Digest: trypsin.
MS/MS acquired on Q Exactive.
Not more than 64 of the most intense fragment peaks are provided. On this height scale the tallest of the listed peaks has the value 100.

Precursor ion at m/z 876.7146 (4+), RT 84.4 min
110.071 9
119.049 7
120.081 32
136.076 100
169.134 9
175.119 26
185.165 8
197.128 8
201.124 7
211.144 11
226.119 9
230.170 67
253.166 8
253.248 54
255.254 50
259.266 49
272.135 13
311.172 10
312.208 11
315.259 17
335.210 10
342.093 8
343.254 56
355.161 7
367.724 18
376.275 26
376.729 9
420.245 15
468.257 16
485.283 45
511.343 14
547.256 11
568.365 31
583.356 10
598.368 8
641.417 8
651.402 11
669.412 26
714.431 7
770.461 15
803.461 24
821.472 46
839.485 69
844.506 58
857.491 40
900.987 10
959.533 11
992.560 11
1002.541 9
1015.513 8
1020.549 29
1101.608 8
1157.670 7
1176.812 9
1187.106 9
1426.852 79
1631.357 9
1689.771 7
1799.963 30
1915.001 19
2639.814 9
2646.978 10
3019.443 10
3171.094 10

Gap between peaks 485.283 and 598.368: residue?
Subtraction gives 113.085, which matches the residue mass of leucine or isoleucine (L/I) (113.084).

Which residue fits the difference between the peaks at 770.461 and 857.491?
Between the peaks lies a gap of 87.030, matching serine (S), for which the residue mass is 87.032.

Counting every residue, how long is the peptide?
Residues: 29.

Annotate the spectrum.
ion	m/z
y1 +R	175.12
y4 +PVN	485.28
y5 +I	598.37
y7 +FV	844.51
y8 +D	959.53
y10 +VV	1157.67
y12 +LR	1426.85
y15 +EED	1799.96
y16 +D	1915.00
y17^2 +D	1015.51
b1 +[+229.1629]-I	343.25
b3 +PA	511.34
b4 +G	568.37
b5 +T	669.41
b6 +T	770.46
b7 +S	857.49
b8 +Y	1020.55
y2-NH3	272.14
y4-NH3	468.26
b5-H2O	651.40
b7-H2O	839.49
b8-H2O	1002.54
a1	315.26
a5	641.42
a8	992.56
int. PV-CO	169.13
int. PV	197.13
int. IP	211.14
int. PAG	226.12
int. PVN	311.17
immonium F	120.08
immonium Y	136.08
tag ion	230.17

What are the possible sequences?
[+229.1629]-IPAGTTSYLVNQDDEEDLRVVDFVIPVNR (0.99)

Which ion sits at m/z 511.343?
m/z 511.343 is identified as b3, representing the first 3 residues (IPA), charge 1+.

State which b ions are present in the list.
b1, b3, b4, b5, b6, b7 and b8.

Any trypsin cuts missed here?
Cleavage was missed after R19, for a total of 1.